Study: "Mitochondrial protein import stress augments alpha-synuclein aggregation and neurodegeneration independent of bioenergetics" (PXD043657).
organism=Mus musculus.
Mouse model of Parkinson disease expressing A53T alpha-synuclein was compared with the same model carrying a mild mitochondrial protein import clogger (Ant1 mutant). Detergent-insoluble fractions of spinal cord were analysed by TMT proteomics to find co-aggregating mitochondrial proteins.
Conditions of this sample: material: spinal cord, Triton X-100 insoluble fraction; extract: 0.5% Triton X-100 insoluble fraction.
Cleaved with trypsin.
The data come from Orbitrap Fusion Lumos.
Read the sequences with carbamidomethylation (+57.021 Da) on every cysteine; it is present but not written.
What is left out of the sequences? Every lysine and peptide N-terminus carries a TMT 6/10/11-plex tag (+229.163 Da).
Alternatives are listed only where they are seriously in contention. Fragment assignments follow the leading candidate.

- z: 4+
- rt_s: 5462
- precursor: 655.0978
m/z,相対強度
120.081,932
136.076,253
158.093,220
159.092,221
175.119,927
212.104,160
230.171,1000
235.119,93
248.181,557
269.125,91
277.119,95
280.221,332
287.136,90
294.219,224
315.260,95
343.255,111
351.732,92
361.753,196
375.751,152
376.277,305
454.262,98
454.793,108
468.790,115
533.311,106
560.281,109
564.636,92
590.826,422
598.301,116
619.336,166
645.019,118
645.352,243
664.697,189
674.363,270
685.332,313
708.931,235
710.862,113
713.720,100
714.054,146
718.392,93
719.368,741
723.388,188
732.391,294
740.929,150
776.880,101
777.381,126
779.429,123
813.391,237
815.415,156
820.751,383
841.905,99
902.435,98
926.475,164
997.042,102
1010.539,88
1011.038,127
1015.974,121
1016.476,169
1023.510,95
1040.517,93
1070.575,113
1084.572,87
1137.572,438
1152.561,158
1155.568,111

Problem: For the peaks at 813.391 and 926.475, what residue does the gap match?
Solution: Taking the difference yields 113.084, in agreement with leucine or isoleucine (L/I), residue mass 113.084.

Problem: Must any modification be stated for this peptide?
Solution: No, there is none to report.

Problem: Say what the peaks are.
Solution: 175.12 y(1), 598.30 y(4), 685.33 y(5), 813.39 y(6), 926.48 y(7), 1040.52 y(8), 1137.57 y(9), 719.37 y(12)++, 776.88 y(13)++, 1015.97 y(16)++, 294.22 b(1)++, 375.75 b(2)++, 468.79 b(3)++, 533.31 b(4)++, 590.83 b(5)++, 619.34 b(6)++, 564.64 b(10)+++, 645.02 b(12)+++, 1010.54 b(13)++, 158.09 y(1)-NH3, 287.14 y(2)-NH3, 560.28 y(9)-H2O++, 732.39 b(8)-NH3++, 212.10 int(PN), 277.12 int(FE), 120.08 Imm-F, 136.08 Imm-Y, 159.09 Imm-W, 230.17 tag ion, 645.35 b(12)+++ 13C, 777.38 y(13)++ 13C, 1011.04 b(13)++ 13C, 1016.48 y(16)++ 13C

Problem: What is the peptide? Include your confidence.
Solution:
1) KYWEDGSRPNLQSFFER [99%]

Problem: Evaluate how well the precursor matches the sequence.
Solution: The theoretical value, m/z 655.0945, yields a relative error of +5.0 ppm.

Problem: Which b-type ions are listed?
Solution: b1, b2, b3, b4, b5, b6, b10, b12 and b13.